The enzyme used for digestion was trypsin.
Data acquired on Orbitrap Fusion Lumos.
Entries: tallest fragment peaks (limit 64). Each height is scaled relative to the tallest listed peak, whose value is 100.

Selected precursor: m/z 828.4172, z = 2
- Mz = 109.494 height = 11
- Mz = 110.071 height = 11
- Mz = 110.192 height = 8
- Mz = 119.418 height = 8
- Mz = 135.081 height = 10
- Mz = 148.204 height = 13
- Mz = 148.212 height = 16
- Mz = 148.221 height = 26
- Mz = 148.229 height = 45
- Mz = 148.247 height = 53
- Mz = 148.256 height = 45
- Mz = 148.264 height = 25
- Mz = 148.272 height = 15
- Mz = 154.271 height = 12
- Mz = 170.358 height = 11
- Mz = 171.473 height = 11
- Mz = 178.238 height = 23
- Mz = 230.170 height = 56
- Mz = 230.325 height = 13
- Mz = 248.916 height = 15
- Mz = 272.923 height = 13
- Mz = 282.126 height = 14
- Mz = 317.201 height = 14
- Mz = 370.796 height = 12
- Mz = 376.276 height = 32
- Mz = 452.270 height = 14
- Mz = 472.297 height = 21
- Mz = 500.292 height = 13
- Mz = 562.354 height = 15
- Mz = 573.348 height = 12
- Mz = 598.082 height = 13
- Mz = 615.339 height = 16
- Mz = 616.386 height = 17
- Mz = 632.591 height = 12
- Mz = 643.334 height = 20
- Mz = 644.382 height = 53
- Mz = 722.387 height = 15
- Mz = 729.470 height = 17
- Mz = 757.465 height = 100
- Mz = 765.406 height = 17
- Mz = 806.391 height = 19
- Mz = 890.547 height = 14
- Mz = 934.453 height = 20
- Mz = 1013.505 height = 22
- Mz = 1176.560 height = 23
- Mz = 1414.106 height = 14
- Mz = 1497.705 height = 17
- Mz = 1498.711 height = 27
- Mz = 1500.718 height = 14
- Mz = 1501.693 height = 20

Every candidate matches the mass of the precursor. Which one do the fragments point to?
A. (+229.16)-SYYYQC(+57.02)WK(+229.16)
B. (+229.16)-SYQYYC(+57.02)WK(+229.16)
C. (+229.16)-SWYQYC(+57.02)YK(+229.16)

A = (+229.16)-SYYYQC(+57.02)WK(+229.16). Match counts for b and y ions: 9 for A, 6 for B and 2 for C.

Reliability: almost certain
Identified fragments: 230.170 [intact tag], 376.276 [y(1)+], 1176.560 [y(6)+], 1013.505 [y(5)+], 643.334 [b(3)+], 934.453 [b(5)+], 806.391 [b(4)+], 615.339 [a(3)+], 562.354 [y(2)+], 722.387 [y(3)+], 317.201 [b(1)+], 452.270 [a(2)+]